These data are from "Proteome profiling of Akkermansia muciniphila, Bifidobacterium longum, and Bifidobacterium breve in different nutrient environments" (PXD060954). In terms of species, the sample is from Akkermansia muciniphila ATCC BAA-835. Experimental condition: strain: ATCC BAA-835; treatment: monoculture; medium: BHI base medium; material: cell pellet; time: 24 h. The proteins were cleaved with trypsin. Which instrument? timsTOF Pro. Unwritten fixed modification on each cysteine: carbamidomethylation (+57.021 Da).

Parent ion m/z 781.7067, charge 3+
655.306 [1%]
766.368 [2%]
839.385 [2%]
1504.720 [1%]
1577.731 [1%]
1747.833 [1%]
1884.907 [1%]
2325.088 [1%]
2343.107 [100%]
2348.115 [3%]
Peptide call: DIETHAVPTAPEKDPFADDFK 60%
Annotated peaks:
ion	m/z
precursor	2343.107
y7	839.385
b7	766.368
b14	1504.720
y16	1747.833
y14	1577.731
y17	1884.907